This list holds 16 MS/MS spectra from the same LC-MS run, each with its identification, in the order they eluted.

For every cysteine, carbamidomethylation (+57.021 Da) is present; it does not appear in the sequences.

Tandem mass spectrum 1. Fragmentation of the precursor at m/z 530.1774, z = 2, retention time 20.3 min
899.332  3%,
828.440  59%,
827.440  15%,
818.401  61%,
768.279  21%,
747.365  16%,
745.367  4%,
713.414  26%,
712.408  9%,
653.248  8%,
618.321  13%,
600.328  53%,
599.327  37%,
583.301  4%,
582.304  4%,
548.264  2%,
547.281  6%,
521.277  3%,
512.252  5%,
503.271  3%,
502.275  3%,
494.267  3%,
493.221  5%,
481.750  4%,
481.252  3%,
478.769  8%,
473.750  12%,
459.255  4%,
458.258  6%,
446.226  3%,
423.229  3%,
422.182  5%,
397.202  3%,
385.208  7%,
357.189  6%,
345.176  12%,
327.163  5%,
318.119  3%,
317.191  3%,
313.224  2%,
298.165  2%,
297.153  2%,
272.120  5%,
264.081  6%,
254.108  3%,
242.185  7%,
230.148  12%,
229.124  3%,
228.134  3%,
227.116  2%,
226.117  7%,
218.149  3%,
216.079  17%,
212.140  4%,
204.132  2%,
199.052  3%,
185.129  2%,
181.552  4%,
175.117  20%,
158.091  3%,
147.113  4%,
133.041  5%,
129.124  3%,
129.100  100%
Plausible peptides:
1. CMDCASCR (0.90)
Share of listed intensity explained: 12%
Assigned peaks: 175.117 = y1 +R, 422.182 = y3 +SC, 493.221 = y4 +A, 653.248 = y5 +C, 768.279 = y6 +D, 899.332 = y7 +M, 158.091 = y1-17, 318.119 = y2-17, 133.041 = a1, 264.081 = a2

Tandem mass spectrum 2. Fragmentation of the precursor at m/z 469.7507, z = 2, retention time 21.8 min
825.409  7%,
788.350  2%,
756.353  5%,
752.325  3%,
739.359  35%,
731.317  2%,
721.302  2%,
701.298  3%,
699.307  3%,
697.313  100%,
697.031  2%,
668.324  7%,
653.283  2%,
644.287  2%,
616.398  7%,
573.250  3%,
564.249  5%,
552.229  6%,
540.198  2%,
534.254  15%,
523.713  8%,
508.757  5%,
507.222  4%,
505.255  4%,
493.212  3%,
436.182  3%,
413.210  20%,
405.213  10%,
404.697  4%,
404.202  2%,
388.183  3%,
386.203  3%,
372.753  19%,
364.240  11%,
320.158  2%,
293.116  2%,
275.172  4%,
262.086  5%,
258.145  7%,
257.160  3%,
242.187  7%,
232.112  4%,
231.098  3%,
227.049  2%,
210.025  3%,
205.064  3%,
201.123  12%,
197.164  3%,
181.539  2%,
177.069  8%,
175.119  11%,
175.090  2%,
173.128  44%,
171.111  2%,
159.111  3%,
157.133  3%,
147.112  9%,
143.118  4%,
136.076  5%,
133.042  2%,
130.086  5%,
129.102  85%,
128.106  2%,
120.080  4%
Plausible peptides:
1. LKYETER (0.95)
Share of listed intensity explained: 33%
Assigned peaks: 175.119 = y1 +R, 405.213 = y3 +TE, 534.254 = y4 +E, 697.313 = y5 +Y, 825.409 = y6 +K, 413.210 = y6^2+, 242.187 = b2 +LK, 388.183 = y3-17, 404.202 = y6-18^2+, 404.697 = y6-17^2+, 136.076 = immonium Y

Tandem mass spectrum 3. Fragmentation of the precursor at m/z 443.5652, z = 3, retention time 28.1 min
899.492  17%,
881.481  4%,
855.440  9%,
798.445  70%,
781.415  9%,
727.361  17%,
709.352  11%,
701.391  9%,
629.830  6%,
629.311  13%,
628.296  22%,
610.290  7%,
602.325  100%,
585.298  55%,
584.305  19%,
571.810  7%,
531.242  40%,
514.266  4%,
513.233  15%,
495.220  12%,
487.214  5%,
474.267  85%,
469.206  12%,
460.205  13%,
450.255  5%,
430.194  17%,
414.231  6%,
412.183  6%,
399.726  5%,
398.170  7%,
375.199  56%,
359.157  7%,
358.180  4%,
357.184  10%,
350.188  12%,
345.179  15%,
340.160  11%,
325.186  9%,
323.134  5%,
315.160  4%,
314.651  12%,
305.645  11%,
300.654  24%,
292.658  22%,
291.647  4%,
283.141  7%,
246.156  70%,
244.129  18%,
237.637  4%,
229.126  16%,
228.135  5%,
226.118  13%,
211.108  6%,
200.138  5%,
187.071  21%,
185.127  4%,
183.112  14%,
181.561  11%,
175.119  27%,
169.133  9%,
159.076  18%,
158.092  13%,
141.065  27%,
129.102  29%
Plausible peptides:
1. SAAEAGGVFHRAR (0.95)
Share of listed intensity explained: 21%
Assigned peaks: 175.119 = y1 +R, 246.156 = y2 +A, 899.492 = y8, 450.255 = y8^2+, 159.076 = b2 +SA, 359.157 = b4 +AE, 430.194 = b5 +A, 487.214 = b6 +G, 158.092 = y1-17, 229.126 = y2-17, 141.065 = b2-18, 412.183 = b5-18, 469.206 = b6-18

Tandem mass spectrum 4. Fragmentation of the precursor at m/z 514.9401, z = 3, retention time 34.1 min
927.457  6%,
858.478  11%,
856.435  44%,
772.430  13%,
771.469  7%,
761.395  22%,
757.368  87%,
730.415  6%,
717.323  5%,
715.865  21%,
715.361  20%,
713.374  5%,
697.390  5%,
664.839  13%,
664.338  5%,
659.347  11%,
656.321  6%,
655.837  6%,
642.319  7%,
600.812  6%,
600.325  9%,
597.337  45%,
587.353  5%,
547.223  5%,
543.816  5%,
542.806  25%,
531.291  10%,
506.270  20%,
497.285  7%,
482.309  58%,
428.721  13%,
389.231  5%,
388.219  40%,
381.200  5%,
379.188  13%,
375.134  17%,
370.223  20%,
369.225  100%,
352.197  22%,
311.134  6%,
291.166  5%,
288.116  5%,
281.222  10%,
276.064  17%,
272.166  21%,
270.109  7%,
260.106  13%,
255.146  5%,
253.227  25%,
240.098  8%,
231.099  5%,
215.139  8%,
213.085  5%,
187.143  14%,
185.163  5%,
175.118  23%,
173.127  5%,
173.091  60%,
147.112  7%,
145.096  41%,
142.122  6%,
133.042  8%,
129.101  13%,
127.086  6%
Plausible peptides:
1. LTEDPEKQTLPGSK (0.99)
Share of listed intensity explained: 19%
Assigned peaks: 147.112 = y1 +K, 291.166 = y3 +GS, 388.219 = y4 +P, 730.415 = y7 +QTL, 542.806 = y10^2+ +PEK, 600.325 = y11^2+ +D, 664.839 = y12^2+ +E, 715.361 = y13^2+ +T, 215.139 = b2 +LT, 129.101 = y1-18, 713.374 = y7-17, 655.837 = y12-18^2+, 656.321 = y12-17^2+, 187.143 = a2, 715.865 = y13^2+ isotope
Probable second peptide in the scan: TAVCDIPPR, charge 2, m/z 514.76; its peaks: 173.091 = b2, 175.118 = y1, 369.225 = y3, 482.309 = y4, 597.337 = y5, 757.368 = y6, 856.435 = y7

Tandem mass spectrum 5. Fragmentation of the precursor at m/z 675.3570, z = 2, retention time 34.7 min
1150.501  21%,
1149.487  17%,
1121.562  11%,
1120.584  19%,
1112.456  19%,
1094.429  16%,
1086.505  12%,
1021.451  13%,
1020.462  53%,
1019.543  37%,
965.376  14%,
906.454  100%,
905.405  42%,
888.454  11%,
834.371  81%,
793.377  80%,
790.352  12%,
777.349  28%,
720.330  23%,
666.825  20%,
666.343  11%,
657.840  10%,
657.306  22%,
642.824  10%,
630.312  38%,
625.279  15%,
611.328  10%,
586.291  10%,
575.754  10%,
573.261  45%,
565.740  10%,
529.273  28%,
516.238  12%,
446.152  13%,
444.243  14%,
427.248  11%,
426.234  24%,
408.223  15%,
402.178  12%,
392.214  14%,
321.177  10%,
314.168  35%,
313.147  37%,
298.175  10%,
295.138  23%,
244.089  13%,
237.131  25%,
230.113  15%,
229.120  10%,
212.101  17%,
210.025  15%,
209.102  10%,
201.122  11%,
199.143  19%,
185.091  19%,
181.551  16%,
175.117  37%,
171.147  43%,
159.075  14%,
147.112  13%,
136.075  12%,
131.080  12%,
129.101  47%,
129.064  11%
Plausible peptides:
1. GATTLIYTHASSK (0.99)
Share of listed intensity explained: 39%
Assigned peaks: 147.112 = y1 +K, 321.177 = y3 +SS, 392.214 = y4 +A, 529.273 = y5 +H, 630.312 = y6 +T, 793.377 = y7 +Y, 906.454 = y8 +I, 1019.543 = y9 +L, 1120.584 = y10 +T, 611.328 = y11^2+ +T, 129.064 = b2 +GA, 230.113 = b3 +T, 444.243 = b5 +TL, 129.101 = y1-18, 888.454 = y8-18, 212.101 = b3-18, 313.147 = b4-18, 426.234 = b5-18, 666.343 = precursor-18^2+, 402.178 = internal YTH, 136.075 = immonium Y
Probable second peptide in the scan: DSQDAGGFGPEDR, charge 2, m/z 675.78; its peaks: 175.117 = y1, 446.152 = b4, 516.238 = y4, 573.261 = y5, 720.330 = y6, 777.349 = y7, 834.371 = y8, 905.405 = y9

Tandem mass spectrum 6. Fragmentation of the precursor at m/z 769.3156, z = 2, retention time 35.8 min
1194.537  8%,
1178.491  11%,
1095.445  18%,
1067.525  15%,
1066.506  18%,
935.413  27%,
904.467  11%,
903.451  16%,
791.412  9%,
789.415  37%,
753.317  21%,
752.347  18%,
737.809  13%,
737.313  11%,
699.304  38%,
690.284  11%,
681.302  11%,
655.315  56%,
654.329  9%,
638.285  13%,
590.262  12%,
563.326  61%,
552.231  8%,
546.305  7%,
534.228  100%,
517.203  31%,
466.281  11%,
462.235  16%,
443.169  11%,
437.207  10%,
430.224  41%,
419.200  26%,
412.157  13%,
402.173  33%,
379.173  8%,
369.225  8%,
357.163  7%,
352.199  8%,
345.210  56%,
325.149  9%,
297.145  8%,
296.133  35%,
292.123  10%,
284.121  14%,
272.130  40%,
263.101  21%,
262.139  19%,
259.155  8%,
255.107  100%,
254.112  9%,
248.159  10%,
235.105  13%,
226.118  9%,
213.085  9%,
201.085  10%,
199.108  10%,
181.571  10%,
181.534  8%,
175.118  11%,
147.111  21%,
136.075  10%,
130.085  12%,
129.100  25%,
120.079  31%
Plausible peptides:
1. TGHM(ox)CPFTCPADK (0.99)
Share of listed intensity explained: 24%
Assigned peaks: 147.111 = y1 +K, 262.139 = y2 +D, 430.224 = y4 +PA, 590.262 = y5 +C, 935.413 = y8 +PFT, 1095.445 = y9 +C, 690.284 = y11^2+ +HM(ox), 296.133 = b3 +TGH, 443.169 = b4 +M(ox), 129.100 = y1-18, 130.085 = y1-17, 1178.491 = y10-64, 379.173 = b4-64, 737.313 = precursor-64^2+, 120.079 = immonium F, 737.809 = precursor-64^2+ isotope

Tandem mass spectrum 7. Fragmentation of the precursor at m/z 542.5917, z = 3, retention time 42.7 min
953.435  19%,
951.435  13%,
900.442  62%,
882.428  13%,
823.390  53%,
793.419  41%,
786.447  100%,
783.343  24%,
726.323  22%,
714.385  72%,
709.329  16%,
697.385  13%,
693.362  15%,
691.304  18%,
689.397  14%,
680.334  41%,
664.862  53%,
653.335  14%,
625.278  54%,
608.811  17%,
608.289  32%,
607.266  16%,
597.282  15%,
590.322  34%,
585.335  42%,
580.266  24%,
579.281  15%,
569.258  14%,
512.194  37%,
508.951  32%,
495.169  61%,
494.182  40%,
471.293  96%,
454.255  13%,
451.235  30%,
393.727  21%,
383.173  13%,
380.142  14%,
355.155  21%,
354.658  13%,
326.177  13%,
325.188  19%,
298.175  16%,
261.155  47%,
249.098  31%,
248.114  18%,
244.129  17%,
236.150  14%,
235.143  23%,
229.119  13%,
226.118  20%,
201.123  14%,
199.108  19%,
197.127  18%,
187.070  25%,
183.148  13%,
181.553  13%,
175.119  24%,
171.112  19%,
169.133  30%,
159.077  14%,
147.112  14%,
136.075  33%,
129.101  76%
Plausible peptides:
1. QHMDITGEENPLNK (0.99)
Share of listed intensity explained: 47%
Assigned peaks: 147.112 = y1 +K, 261.155 = y2 +N, 471.293 = y4 +PL, 236.150 = y4^2+, 585.335 = y5 +N, 900.442 = y8 +GEE, 512.194 = b4, 625.278 = b5 +I, 726.323 = b6 +T, 783.343 = b7 +G, 129.101 = y1-18, 244.129 = y2-17, 882.428 = y8-18, 248.114 = b2-18, 249.098 = b2-17, 380.142 = b3-17, 494.182 = b4-18, 495.169 = b4-17, 607.266 = b5-18, 354.658 = b6-18^2+, 355.155 = b6-17^2+, 383.173 = b7-18^2+, 597.282 = a5, 159.077 = internal TG, 187.070 = internal GE, 201.123 = internal DI-28, 229.119 = internal DI, 325.188 = internal NPL
Probable second peptide in the scan: TPVIDADKPVSSQLR, charge 3, m/z 542.63; its peaks: 175.119 = y1, 199.108 = b2, 298.175 = b3, 590.322 = y5, 689.397 = y6, 786.447 = y7

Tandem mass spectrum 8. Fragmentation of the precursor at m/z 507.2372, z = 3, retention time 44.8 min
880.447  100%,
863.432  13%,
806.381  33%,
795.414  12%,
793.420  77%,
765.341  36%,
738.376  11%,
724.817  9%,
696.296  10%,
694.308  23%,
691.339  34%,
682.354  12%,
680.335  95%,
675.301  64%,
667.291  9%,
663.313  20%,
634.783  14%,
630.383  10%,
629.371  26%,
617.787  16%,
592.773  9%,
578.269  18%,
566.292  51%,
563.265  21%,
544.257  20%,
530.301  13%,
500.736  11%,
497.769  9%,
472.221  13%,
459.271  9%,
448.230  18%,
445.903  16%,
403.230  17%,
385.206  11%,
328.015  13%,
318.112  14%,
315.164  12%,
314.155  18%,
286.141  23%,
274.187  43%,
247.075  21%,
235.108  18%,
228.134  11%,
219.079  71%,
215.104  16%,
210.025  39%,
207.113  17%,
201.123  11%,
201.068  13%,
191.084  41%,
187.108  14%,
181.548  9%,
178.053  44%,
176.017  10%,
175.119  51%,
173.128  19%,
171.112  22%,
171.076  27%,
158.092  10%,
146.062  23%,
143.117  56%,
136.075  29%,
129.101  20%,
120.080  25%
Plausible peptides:
1. AVDFSGHDLGSCVR (0.99)
Share of listed intensity explained: 25%
Assigned peaks: 175.119 = y1 +R, 274.187 = y2 +V, 578.269 = y5 +GSC, 806.381 = y7 +DL, 472.221 = y8^2+ +H, 500.736 = y9^2+ +G, 544.257 = y10^2+ +S, 617.787 = y11^2+ +F, 675.301 = y12^2+ +D, 171.112 = b2 +AV, 286.141 = b3 +D, 158.092 = y1-17, 143.117 = a2, 120.080 = immonium F

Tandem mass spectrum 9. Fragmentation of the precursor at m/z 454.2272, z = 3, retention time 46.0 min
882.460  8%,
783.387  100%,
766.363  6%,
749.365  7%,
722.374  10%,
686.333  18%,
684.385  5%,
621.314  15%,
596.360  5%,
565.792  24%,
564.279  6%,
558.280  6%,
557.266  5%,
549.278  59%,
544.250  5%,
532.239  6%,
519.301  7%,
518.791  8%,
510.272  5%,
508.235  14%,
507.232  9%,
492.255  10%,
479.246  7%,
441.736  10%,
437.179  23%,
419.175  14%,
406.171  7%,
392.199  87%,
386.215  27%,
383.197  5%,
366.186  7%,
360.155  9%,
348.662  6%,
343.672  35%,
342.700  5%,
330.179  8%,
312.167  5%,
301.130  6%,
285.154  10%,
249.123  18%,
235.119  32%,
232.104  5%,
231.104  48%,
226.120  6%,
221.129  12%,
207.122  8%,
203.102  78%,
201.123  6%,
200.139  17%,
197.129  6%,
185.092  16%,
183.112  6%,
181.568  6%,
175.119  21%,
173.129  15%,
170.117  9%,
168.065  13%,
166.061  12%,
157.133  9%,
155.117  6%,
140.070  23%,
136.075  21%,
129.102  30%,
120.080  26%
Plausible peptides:
1. FTETRKM(ox)FER (0.90)
Share of listed intensity explained: 11%
Assigned peaks: 175.119 = y1 +R, 226.120 = y3^2+ +FE, 882.460 = y6 +RKM(ox), 441.736 = y6^2+, 492.255 = y7^2+ +T, 249.123 = b2 +FT, 360.155 = b3-18, 221.129 = a2, 120.080 = immonium F

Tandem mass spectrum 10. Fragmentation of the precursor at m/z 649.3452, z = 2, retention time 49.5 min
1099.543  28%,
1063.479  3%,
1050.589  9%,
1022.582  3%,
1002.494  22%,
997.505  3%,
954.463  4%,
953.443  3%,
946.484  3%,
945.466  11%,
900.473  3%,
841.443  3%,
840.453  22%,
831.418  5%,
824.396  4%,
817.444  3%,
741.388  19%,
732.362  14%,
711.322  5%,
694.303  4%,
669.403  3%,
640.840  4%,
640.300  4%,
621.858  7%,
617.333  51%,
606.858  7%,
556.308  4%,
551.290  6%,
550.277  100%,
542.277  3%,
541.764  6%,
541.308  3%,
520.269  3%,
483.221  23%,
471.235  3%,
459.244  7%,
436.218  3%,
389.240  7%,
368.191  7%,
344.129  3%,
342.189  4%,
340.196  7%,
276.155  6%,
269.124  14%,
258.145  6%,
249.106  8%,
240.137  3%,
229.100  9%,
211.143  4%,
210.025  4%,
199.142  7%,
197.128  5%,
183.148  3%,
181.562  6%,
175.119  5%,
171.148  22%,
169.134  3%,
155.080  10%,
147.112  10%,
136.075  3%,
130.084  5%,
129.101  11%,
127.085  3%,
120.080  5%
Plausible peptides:
1. VVPGNVDPMLEK (0.99)
Share of listed intensity explained: 67%
Assigned peaks: 147.112 = y1 +K, 276.155 = y2 +E, 389.240 = y3 +L, 617.333 = y5 +PM, 732.362 = y6 +D, 831.418 = y7 +V, 945.466 = y8 +N, 1002.494 = y9 +G, 1099.543 = y10 +P, 550.277 = y10^2+, 199.142 = b2 +VV, 129.101 = y1-18, 130.084 = y1-17, 258.145 = y2-18, 541.764 = y10-17^2+, 171.148 = a2, 640.840 = precursor-17^2+, 127.085 = internal PG-28, 155.080 = internal PG, 169.134 = internal VP-28, 197.128 = internal VP, 229.100 = internal PM, 269.124 = internal PGN, 344.129 = internal DPM, 368.191 = internal VPGN, 483.221 = internal PGNVD

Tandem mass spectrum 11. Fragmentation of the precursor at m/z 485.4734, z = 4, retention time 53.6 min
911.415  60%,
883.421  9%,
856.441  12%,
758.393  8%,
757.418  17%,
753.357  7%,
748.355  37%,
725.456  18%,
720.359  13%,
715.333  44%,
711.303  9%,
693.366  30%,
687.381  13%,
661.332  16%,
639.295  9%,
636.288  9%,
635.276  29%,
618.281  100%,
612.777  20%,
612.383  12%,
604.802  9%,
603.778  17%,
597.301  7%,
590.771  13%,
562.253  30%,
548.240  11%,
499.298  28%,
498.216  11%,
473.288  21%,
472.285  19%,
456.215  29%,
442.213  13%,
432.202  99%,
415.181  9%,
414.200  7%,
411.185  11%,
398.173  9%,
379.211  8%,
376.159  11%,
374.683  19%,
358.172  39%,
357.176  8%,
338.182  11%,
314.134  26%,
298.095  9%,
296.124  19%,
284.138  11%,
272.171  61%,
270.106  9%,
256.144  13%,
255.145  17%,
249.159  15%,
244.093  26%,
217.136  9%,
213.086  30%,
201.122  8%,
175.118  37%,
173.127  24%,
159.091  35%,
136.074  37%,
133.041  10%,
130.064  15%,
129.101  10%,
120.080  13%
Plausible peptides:
1. SIHCHLYPDTPWCPR (0.99)
Share of listed intensity explained: 69%
Assigned peaks: 175.118 = y1 +R, 272.171 = y2 +P, 432.202 = y3 +C, 618.281 = y4 +W, 715.333 = y5 +P, 358.172 = y5^2+, 201.122 = b2 +SI, 338.182 = b3 +H, 498.216 = b4 +C, 635.276 = b5 +H, 748.355 = b6 +L, 374.683 = b6^2+, 911.415 = b7 +Y, 456.215 = b7^2+, 562.253 = b9^2+ +PD, 612.777 = b10^2+ +T, 255.145 = y2-17, 415.181 = y3-17, 603.778 = b10-18^2+, 173.127 = a2, 720.359 = a6, 883.421 = a7, 213.086 = internal PD, 256.144 = internal PW-28, 284.138 = internal PW, 296.124 = internal PDT-18, 298.095 = internal HC, 314.134 = internal PDT, 411.185 = internal PDTP, 548.240 = internal IHCH, 133.041 = immonium C(cam), 136.074 = immonium Y, 159.091 = immonium W

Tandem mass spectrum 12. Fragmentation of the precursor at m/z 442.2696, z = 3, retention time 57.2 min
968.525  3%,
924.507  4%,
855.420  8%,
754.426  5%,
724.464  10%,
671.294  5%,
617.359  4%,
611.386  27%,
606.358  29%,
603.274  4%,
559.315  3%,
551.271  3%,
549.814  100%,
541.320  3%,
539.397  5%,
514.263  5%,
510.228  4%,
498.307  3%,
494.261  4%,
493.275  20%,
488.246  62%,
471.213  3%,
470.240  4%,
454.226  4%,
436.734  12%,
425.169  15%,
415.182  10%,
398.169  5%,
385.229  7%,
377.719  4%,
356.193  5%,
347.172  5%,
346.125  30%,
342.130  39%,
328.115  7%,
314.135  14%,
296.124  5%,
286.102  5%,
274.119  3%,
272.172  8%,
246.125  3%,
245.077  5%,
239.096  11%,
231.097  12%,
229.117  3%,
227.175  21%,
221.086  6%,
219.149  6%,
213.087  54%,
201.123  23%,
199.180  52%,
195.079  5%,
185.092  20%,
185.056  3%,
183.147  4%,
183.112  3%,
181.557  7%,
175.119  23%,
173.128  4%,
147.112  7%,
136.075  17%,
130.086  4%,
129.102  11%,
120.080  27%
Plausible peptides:
1. LLLILRDPSER (0.99)
Share of listed intensity explained: 52%
Assigned peaks: 175.119 = y1 +R, 488.246 = y4 +PSE, 603.274 = y5 +D, 436.734 = y7^2+ +LR, 493.275 = y8^2+ +I, 549.814 = y9^2+ +L, 606.358 = y10^2+ +L, 227.175 = b2 +LL, 470.240 = y4-18, 968.525 = y8-17, 199.180 = a2, 185.092 = internal PS, 213.087 = internal DP, 296.124 = internal PSE-18, 314.135 = internal PSE, 498.307 = internal ILRD

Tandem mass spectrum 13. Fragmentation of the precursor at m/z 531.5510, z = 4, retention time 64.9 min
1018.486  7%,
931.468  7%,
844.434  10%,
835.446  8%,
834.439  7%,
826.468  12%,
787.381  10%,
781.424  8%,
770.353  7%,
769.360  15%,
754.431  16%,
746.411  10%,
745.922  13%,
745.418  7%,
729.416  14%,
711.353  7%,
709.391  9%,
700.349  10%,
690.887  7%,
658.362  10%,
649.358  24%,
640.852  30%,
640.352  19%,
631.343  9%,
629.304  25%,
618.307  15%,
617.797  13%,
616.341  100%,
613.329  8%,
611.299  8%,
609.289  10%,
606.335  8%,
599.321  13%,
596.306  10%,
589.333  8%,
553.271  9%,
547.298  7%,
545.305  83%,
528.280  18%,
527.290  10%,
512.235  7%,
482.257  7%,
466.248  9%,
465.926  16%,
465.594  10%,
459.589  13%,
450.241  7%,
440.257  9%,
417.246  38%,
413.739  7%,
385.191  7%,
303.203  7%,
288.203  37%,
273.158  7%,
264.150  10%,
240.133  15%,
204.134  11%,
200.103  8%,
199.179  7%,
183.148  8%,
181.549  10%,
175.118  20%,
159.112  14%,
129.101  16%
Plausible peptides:
1. QKVQELQDKLSPLAQELR (0.99)
Share of listed intensity explained: 63%
Assigned peaks: 175.118 = y1 +R, 288.203 = y2 +L, 417.246 = y3 +E, 545.305 = y4 +Q, 273.158 = y4^2+, 616.341 = y5 +A, 729.416 = y6 +L, 826.468 = y7 +P, 413.739 = y7^2+, 547.298 = y14^3+, 613.329 = b5, 649.358 = b11^2+, 465.594 = b12^3+ +P, 754.431 = b13^2+ +L, 528.280 = y4-17, 264.150 = y4-18^2+, 599.321 = y5-17, 690.887 = y12-17^2+, 240.133 = b2-17, 596.306 = b5-17, 709.391 = b6-17, 640.352 = b11-18^2+, 640.852 = b11-17^2+, 745.418 = b13-18^2+, 745.922 = b13-17^2+, 781.424 = b14-17^2+, 527.290 = precursor-17^4+, 200.103 = internal AQ, 465.926 = b12^3+ isotope
Probable second peptide in the scan: HTFSGVASVESSSGEAFHVGK, charge 4, m/z 530.76; its peaks: 204.134 = y2, 303.203 = y3, 440.257 = y4, 629.304 = b6, 658.362 = y6, 844.434 = y8, 931.468 = y9

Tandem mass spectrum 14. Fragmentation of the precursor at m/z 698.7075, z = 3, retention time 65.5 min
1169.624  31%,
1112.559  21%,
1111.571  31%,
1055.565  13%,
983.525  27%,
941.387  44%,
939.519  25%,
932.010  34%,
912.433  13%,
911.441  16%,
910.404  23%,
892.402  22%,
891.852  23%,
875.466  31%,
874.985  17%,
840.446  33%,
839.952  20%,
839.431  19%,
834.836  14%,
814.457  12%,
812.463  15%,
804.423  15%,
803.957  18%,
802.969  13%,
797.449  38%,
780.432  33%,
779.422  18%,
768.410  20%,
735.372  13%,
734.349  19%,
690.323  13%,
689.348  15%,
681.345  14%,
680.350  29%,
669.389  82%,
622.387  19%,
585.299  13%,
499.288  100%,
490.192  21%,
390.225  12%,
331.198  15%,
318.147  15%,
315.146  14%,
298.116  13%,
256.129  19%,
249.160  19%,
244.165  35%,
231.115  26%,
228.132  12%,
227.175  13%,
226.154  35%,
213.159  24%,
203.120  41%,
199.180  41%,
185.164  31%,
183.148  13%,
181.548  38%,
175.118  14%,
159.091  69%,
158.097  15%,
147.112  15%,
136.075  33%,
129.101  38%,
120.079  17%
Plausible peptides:
1. GDPGYPKPISVWQGIPASPK (0.90)
Share of listed intensity explained: 42%
Assigned peaks: 147.112 = y1 +K, 244.165 = y2 +P, 331.198 = y3 +S, 499.288 = y5 +PA, 669.389 = y7 +GI, 797.449 = y8 +Q, 983.525 = y9 +W, 1169.624 = y11 +SV, 802.969 = y15^2+, 490.192 = b5, 1111.571 = b11, 129.101 = y1-18, 226.154 = y2-18, 780.432 = y8-17, 390.225 = y8-18^2+, 256.129 = internal PAS, 622.387 = internal PKPISV, 136.075 = immonium Y, 159.091 = immonium W

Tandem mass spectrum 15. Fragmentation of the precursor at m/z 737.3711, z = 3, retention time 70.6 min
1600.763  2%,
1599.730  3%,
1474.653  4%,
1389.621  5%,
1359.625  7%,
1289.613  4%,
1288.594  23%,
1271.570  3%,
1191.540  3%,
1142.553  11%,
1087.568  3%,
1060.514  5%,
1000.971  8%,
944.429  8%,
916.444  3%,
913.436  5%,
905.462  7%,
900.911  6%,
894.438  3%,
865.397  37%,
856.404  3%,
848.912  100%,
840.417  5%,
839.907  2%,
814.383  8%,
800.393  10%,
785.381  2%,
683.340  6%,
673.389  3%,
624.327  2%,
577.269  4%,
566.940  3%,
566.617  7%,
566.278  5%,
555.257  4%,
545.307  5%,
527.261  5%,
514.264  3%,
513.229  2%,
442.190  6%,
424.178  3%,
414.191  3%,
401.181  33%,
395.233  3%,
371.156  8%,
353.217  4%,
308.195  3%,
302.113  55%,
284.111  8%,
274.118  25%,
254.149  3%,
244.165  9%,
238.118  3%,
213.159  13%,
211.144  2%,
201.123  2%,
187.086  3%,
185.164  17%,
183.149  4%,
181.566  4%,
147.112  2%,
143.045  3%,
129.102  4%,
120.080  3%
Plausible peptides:
1. DWVIPPISCPENEKGPFPK (0.90)
Share of listed intensity explained: 55%
Assigned peaks: 147.112 = y1 +K, 244.165 = y2 +P, 545.307 = y5 +GPF, 800.393 = y14^2+, 848.912 = y15^2+ +P, 905.462 = y16^2+ +I, 302.113 = b2 +DW, 401.181 = b3 +V, 514.264 = b4 +I, 129.102 = y1-18, 839.907 = y15-18^2+, 274.118 = a2, 183.149 = internal IP-28, 185.164 = internal VI-28, 201.123 = internal IS, 211.144 = internal IP, 213.159 = internal VI, 308.195 = internal IPP, 555.257 = internal PPISC, 120.080 = immonium F

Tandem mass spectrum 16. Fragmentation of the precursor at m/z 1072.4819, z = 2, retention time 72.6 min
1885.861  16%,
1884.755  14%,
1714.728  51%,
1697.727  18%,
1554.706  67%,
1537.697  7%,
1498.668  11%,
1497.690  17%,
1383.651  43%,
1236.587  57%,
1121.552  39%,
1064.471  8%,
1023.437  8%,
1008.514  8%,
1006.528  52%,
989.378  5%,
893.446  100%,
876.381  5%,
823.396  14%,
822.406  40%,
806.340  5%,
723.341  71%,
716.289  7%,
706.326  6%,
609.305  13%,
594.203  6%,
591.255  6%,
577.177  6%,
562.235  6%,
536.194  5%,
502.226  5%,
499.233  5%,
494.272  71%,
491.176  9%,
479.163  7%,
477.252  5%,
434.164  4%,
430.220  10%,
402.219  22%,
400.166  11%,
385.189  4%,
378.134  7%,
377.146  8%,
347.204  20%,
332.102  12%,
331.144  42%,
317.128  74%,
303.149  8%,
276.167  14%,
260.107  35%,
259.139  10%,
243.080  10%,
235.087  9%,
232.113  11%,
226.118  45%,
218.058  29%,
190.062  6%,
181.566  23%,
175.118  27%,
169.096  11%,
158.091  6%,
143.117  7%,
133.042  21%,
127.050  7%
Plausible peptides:
1. VCGLCGNFDDIAVNDFATR (0.99)
Share of listed intensity explained: 75%
Assigned peaks: 175.118 = y1 +R, 276.167 = y2 +T, 347.204 = y3 +A, 494.272 = y4 +F, 609.305 = y5 +D, 723.341 = y6 +N, 822.406 = y7 +V, 893.446 = y8 +A, 1006.528 = y9 +I, 1121.552 = y10 +D, 1236.587 = y11 +D, 1383.651 = y12 +F, 1497.690 = y13 +N, 1554.706 = y14 +G, 1714.728 = y15 +C, 260.107 = b2 +VC, 317.128 = b3 +G, 158.091 = y1-17, 259.139 = y2-17, 477.252 = y4-17, 706.326 = y6-17, 1537.697 = y14-17, 1697.727 = y15-17, 232.113 = a2, 218.058 = internal CG, 331.144 = internal CGL, 332.102 = internal CGN, 377.146 = internal NFD, 434.164 = internal GNFD, 491.176 = internal CGLC, 133.042 = immonium C(cam)

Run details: Organism: Homo sapiens. Proteins were cut into peptides with trypsin. Acquisition details: instrument Orbitrap Eclipse, fragmentation HCD.